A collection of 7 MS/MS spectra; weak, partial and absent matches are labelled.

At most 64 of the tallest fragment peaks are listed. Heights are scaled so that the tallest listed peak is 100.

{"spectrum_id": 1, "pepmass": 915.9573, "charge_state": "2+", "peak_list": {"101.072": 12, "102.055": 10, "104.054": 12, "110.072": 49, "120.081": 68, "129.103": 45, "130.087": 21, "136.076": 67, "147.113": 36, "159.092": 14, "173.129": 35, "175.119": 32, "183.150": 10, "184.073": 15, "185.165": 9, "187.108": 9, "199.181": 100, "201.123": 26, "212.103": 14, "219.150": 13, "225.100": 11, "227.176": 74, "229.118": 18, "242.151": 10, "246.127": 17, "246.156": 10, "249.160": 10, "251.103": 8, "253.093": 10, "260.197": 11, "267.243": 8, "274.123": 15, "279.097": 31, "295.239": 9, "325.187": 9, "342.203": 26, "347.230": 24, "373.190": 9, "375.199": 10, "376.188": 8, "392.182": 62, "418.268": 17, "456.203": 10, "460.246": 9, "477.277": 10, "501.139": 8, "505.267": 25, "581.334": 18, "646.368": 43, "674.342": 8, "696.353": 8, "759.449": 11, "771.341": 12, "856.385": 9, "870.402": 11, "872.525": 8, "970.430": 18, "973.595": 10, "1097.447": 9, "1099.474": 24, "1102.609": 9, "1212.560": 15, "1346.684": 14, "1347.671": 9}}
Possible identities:
  ILYDLLENC[Carbamidomethyl]DYASLK via the M+1 peak (99%)
Theoretical neutral mass: 1828.8917 Da
Order not fixed by the main ion series: Y3-D4
Explained peaks: immonium E (102.06); y1-H2O (129.10); y1-NH3 (130.09); immonium Y (136.08); y1 (147.11); a2 (199.18); b2 (227.18); y2 (260.20); int. DLL (342.20); y3 (347.23); int. LYD (392.18); y4 (418.27); b4 (505.27); y5 (581.33); y6 (696.35); y7 (856.39); y8 (970.43); y9 (1099.47); y10 (1212.56)

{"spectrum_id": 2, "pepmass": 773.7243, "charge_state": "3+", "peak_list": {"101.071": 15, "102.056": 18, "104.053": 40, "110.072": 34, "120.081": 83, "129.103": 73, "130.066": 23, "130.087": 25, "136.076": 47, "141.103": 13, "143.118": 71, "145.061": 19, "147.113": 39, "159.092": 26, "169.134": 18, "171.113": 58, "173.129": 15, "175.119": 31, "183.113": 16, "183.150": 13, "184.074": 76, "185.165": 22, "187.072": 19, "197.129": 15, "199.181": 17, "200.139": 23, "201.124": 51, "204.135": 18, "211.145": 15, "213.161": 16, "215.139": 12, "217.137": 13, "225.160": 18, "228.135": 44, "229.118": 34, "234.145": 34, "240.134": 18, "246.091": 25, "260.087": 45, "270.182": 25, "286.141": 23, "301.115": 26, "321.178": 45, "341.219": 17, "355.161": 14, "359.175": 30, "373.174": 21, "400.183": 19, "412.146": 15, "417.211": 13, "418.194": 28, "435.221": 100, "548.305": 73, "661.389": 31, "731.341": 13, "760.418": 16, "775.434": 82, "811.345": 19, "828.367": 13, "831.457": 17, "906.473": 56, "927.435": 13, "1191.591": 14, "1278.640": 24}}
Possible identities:
  GLVEENGEVISGDLMNLINSSK via the M+1 peak (98%)
Theoretical neutral mass: 2317.1471 Da
Order not fixed by the main ion series: G1-L2, E4-E8, S11-L14
Explained peaks: immonium E (102.06); immonium M (104.05); y1-H2O (129.10); y1-NH3 (130.09); a2 (143.12); int. SG (145.06); y1 (147.11); b2 (171.11); int. IS-CO (173.13); int. IS-H2O (183.11); int. LV-CO (185.17); int. GE (187.07); int. NL-CO (200.14); int. IS (201.12); int. LV (213.16); int. NL (228.14); int. VE (229.12); y2 (234.15); int. MN (246.09); int. SGD (260.09); b3 (270.18); int. GEV (286.14); int. ENG (301.12); y3 (321.18); int. NLI (341.22); int. LMN (359.18); int. ISGD (373.17); int. NGEV (400.18); y4-H2O (417.21); y4-NH3 (418.19); y4 (435.22); y5 (548.31); y6 (661.39); y7 (775.43); b8-NH3 (811.35); b8 (828.37); y8 (906.47); b9 (927.44); y12 (1278.64)

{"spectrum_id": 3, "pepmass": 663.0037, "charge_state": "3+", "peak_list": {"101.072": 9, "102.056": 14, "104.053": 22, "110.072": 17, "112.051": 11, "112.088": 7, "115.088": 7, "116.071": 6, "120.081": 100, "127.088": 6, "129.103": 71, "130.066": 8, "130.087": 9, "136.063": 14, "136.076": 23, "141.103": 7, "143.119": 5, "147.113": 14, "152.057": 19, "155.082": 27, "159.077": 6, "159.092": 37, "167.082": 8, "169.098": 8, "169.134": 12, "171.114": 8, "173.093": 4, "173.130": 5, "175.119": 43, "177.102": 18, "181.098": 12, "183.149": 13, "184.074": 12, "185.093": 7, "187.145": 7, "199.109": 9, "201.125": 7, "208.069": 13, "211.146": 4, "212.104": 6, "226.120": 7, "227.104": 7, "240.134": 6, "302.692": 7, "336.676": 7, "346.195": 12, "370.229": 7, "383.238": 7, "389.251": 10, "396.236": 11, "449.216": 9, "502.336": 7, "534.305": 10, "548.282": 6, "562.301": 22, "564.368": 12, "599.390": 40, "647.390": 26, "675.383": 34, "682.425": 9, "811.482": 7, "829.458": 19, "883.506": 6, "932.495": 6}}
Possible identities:
  YRELIPGMGSTT[Phospho]PITIR via the M+2 peak (75%)
  YRELIPGMGS[Phospho]TTPITIR via the M+2 peak (15%)
  YRELIPGMGST[Phospho]TPITIR via the M+2 peak (5%)
Same sequence; the site is what is uncertain.
Explained peaks (first sequence): immonium E (102.06); immonium M (104.05); immonium R-NH3 (112.09); immonium Y (136.08); y1 (175.12); y3 (389.25); b3 (449.22); y4 (502.34); a4 (534.31); b4 (562.30); y5 (599.39); a5 (647.39); b5 (675.38); y6-H3PO4 (682.43); b7 (829.46)

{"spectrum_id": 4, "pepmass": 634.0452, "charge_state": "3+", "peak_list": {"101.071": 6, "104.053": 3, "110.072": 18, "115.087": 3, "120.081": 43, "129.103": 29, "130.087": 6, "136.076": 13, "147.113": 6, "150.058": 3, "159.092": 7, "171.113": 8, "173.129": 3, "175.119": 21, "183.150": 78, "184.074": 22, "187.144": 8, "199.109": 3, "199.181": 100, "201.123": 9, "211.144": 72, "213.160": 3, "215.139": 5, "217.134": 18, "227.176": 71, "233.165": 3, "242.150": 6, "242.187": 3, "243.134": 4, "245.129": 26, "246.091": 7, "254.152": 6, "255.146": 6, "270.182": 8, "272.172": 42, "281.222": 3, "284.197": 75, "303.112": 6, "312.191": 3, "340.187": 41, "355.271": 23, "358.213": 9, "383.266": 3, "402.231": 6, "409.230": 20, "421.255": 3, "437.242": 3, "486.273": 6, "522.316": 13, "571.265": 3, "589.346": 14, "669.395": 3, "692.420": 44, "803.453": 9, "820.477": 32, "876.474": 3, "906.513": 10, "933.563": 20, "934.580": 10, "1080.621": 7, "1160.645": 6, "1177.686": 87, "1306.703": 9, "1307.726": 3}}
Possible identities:
  LLGVPLEPFLQGLLHPR via the M+1 peak (99%)
Theoretical neutral mass: 1898.1142 Da
Order not fixed by the main ion series: P5-E7, P8-F9, G12-L13
Explained peaks: immonium Q (101.07); immonium H (110.07); immonium F (120.08); int. LG (171.11); y1 (175.12); int. PL-CO (183.15); a2 (199.18); int. PL (211.14); int. LE-CO (215.14); int. PF-CO (217.13); b2 (227.18); int. LQ (242.15); int. LE (243.13); int. PF (245.13); int. GVP (254.15); y2-NH3 (255.15); int. LGV (270.18); y2 (272.17); b3 (284.20); int. PLE (340.19); a4 (355.27); int. PFL (358.21); b4 (383.27); y7-NH3++ (402.23); y3 (409.23); int. GLLH (421.26); int. PLEP (437.24); int. PFLQ (486.27); y4 (522.32); y10++ (589.35); y6 (692.42); y7-NH3 (803.45); y7 (820.48); y8 (933.56); y10 (1177.69)

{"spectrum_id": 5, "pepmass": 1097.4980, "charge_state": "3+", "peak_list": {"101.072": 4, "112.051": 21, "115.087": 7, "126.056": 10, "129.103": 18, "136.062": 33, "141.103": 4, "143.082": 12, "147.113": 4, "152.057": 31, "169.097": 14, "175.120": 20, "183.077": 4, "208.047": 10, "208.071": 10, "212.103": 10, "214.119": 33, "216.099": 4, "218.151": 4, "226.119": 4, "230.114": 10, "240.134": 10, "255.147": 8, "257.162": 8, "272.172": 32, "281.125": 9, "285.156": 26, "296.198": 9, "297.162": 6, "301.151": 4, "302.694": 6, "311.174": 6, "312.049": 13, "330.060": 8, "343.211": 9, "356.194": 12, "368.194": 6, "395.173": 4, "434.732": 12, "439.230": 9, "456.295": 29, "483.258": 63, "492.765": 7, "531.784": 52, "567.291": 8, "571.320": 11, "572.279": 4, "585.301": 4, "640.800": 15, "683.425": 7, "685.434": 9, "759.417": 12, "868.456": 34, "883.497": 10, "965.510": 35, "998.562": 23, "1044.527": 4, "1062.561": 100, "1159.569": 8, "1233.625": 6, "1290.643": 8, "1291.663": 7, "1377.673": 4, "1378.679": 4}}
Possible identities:
  AAAAATQMSSKPDNSTAT[Phospho]QSGGNPPPAEDLAPR via the M+1 peak (25%)
  AAAAATQMSS[Phospho]KPDNSTATQSGGNPPPAEDLAPR via the M+1 peak (15%)
  AAAAATQMSSKPDNS[Phospho]TATQSGGNPPPAEDLAPR via the M+1 peak (15%)
  AAAAATQMS[Phospho]SKPDNSTATQSGGNPPPAEDLAPR via the M+1 peak (15%)
Same sequence; the site is what is uncertain.
Explained peaks (first sequence): immonium Q (101.07); a2 (115.09); int. PA-CO (141.10); b2 (143.08); int. PA (169.10); y1 (175.12); int. NP (212.10); b3 (214.12); int. QS (216.10); int. TQ (230.11); y2-NH3 (255.15); a4 (257.16); y2 (272.17); b4 (285.16); int. ATQ (301.15); y3 (343.21); b5 (356.19); y8++ (434.73); b6-H2O (439.23); y4 (456.30); y9++ (483.26); y10++ (531.78); b7-H2O (567.29); y5 (571.32); b7 (585.30); y8 (868.46); y9 (965.51); y10 (1062.56); y11-NH3 (1159.57); y12 (1233.63); y13 (1290.64); y14 (1377.67); y14 iso1 (1378.68)

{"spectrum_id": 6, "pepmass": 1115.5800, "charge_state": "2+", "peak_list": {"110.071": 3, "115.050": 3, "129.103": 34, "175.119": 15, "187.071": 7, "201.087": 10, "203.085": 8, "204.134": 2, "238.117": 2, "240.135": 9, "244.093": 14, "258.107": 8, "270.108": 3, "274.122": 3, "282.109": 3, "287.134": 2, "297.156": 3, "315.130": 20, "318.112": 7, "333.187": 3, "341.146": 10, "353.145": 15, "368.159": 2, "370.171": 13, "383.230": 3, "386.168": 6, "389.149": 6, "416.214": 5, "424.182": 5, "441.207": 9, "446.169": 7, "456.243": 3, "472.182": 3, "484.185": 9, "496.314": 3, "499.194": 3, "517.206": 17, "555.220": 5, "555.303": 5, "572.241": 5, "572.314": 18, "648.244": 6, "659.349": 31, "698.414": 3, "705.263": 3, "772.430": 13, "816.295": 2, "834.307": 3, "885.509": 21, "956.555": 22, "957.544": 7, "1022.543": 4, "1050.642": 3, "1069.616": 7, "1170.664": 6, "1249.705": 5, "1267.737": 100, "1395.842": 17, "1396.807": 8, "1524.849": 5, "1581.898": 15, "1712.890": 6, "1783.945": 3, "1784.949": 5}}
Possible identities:
  GGEAMAMGEKPTLALISPAASAR via the M+1 peak (99%)
Theoretical neutral mass: 2228.1293 Da
Order not fixed by the main ion series: P18-A20, S21-A22
Explained peaks: b2 (115.05); y1 (175.12); int. GE (187.07); int. EA (201.09); int. AM (203.09); int. PAA (240.14); b3 (244.09); int. GEA (258.11); int. AMA (274.12); a4 (287.13); b4 (315.13); int. MGE (318.11); y3 (333.19); int. PTLA (383.23); int. GEAM (389.15); b5 (446.17); int. EKPT (456.24); int. PTLAL (496.31); b6-H2O (499.19); b6 (517.21); b12-NH3++ (572.24); y6 (572.31); b7 (648.24); y7 (659.35); y14++ (698.41); b8 (705.26); y8 (772.43); b9-H2O (816.30); b9 (834.31); y9 (885.51); y10 (956.56); y11 (1069.62); y12 (1170.66); y13-H2O (1249.71); y13 (1267.74); y14 (1395.84); y15 (1524.85); y16 (1581.90); y18 (1783.95); y18 iso1 (1784.95)

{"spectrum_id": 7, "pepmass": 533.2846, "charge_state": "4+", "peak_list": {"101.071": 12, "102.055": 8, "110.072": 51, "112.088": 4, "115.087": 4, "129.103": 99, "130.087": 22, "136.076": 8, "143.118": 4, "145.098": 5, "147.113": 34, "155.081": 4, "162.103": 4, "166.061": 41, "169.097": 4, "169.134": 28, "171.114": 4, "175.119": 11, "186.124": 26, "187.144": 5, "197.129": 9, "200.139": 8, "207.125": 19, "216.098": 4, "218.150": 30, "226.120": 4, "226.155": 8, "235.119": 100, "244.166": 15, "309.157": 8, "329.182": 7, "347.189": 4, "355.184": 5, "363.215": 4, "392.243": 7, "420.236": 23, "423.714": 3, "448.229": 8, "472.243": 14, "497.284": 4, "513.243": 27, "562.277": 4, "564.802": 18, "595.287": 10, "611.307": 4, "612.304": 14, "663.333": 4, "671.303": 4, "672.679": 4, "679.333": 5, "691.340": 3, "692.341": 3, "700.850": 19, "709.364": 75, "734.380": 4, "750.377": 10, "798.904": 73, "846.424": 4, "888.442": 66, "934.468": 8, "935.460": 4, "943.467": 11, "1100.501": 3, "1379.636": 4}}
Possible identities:
  IGKPHPVSGRPDPGATSQEAK via the M+1 peak (99%)
Theoretical neutral mass: 2128.1025 Da
Order not fixed by the main ion series: K3-H5, S8-D12, P13-G14, S17-Q18
Explained peaks: immonium Q (101.07); immonium E (102.06); immonium H (110.07); immonium R-NH3 (112.09); y1-H2O (129.10); y1-NH3 (130.09); a2 (143.12); y1 (147.11); b2 (171.11); y2-H2O (200.14); y2 (218.15); int. PGA (226.12); y3-H2O (329.18); y3 (347.19); int. KPH (363.22); int. GKPH (420.24); int. PVSGR (497.28); y5 (562.28); y6 (663.33); y20+++ (672.68); y14-NH3++ (692.34); y14++ (700.85); y7 (734.38); y15++ (750.38); y16++ (798.90); y9 (888.44)

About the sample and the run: Material from Neurospora crassa was analysed. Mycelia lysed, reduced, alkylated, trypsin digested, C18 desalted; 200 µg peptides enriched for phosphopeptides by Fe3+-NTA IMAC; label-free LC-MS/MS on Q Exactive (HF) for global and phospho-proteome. Protease for the digest: trypsin.